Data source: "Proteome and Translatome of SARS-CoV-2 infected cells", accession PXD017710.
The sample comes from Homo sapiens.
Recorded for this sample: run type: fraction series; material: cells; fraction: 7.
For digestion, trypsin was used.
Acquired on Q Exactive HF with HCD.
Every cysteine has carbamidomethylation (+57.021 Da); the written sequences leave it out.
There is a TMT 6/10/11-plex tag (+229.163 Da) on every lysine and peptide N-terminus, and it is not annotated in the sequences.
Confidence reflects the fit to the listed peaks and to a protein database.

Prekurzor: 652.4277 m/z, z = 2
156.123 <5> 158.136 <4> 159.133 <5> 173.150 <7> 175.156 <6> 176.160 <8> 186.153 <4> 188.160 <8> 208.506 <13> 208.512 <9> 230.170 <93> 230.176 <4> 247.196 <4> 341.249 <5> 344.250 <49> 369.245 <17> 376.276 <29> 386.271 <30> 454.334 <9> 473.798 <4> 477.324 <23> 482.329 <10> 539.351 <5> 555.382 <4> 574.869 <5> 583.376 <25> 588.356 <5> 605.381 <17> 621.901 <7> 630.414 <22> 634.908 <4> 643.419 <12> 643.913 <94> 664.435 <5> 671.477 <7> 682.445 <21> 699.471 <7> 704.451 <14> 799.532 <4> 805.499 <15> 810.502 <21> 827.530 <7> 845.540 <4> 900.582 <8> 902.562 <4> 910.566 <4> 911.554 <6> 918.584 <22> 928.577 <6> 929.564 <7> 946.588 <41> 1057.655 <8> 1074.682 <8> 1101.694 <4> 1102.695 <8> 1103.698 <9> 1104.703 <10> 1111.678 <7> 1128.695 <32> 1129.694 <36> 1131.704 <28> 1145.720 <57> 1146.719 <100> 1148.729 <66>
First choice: RLTVQTK [99%]
Chemical formula: C52[13C]8H108N14[15N]2O15 | Precursor mass error: +1.5 ppm | Cleavages seen: 6 of 6 | Protein: Spectrin beta chain, non-erythrocytic 1 (SPTBN1, Q01082) | Taxon: Homo sapiens | Stretches of unproven order: none
What each peak is: 643.913 p-17^2; 230.170 tag ion; 386.271 b1; 376.276 y1; 583.376 b3-17; 477.324 y2; 918.584 y6; 810.502 b5-17; 682.445 b4-17; 605.381 y3; 805.499 y5; 704.451 y4; 643.419 p-18^2; 482.329 b2-17; 900.582 a6; 827.530 b5; 671.477 a4; 699.471 b4; 911.554 b6-17; 928.577 b6; 588.356 y3-17; 910.566 b6-18; 799.532 a5